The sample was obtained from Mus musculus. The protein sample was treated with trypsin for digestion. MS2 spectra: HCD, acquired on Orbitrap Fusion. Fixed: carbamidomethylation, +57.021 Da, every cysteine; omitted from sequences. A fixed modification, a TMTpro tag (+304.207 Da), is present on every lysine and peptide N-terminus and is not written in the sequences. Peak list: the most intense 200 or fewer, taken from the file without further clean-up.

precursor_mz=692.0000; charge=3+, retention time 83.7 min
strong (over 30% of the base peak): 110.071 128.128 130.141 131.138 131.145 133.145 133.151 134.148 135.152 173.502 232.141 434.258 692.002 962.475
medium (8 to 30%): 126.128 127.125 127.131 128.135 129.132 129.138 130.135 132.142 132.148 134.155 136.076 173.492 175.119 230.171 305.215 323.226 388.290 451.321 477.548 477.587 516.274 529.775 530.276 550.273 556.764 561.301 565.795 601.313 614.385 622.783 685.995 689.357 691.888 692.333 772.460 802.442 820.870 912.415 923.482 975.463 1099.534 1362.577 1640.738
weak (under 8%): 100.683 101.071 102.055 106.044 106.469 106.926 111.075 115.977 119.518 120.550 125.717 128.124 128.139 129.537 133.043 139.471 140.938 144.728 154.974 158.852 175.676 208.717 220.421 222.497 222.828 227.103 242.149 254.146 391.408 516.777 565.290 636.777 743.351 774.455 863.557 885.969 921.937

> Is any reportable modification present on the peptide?
Nope.

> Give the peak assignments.
175.119 y_1; 232.141 y_2; 561.301 y_5; 689.357 y_6; 802.442 y_7; 962.475 y_8; 1099.534 y_9; 550.273 y_9^2; 1640.738 y_14; 820.870 y_14^2; 434.258 b_1; 975.463 b_6; 556.764 b_7^2; 636.777 b_8^2; 921.937 b_13^2; 685.995 parent-H2O^3; 692.002 parent^3; 227.103 internal PE; 242.149 internal IQ; 101.071 imm. Q; 102.055 imm. E; 110.071 imm. H; 133.043 imm. C(cam); 305.215 intact tag; 126.128 reporter ion; 127.125 reporter ion; 127.131 reporter ion; 128.124 reporter ion; 128.128 reporter ion; 128.135 reporter ion; 128.139 reporter ion; 129.132 reporter ion; 129.138 reporter ion; 130.135 reporter ion; 130.141 reporter ion; 131.138 reporter ion; 131.145 reporter ion; 132.142 reporter ion; 132.148 reporter ion; 133.145 reporter ion; 133.151 reporter ion; 134.148 reporter ion; 134.155 reporter ion; 135.152 reporter ion; 111.075 imm. H 13C; 692.333 parent^3 13C

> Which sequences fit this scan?
EPEEADHCIQTLDGR (confidence 0.99)